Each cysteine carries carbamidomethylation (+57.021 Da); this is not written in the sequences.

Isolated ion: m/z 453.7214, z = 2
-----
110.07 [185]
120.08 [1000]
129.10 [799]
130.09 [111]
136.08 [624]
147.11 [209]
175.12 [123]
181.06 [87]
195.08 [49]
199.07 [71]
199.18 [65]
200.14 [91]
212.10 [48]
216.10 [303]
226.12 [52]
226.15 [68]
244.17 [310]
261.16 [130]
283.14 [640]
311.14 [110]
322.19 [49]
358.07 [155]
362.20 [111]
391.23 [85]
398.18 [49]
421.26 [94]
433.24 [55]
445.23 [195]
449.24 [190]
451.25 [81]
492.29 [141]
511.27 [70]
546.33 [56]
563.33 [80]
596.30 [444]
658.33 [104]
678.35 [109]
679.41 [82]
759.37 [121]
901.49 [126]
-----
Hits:
  FYFSTNK (0.99)
Molecular formula: C44H59N9O12; Theoretical neutral mass: 905.4283 Da; Precursor error: -0.1 ppm; Matched intensity: 64%; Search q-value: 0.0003; Protein match: Prolyl endopeptidase (A0A0F7SJ18); Location: 338-344; Taxon: Phaffia rhodozyma; Neutral mass: 905.428 Da; Residues the ladder does not order: none
Assigned peaks: 147.11 (y1 +K) | 261.16 (y2 +N) | 362.20 (y3 +T) | 449.24 (y4 +S) | 596.30 (y5 +F) | 759.37 (y6 +Y) | 311.14 (b2 +FY) | 129.10 (y1-H2O) | 130.09 (y1-NH3) | 283.14 (a2) | 216.10 (int. TN) | 120.08 (immonium F) | 136.08 (immonium Y)

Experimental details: This sample is of Phaffia rhodozyma origin. Recorded for this sample: strain: CBS 6938; genotype: wild type; material: cells; time: 12 h culture; extract: K-ε-GG ubiquitin remnant peptide enrichment. Proteins were proteolysed with trypsin. Acquisition details: instrument Q Exactive HF-X, fragmentation HCD.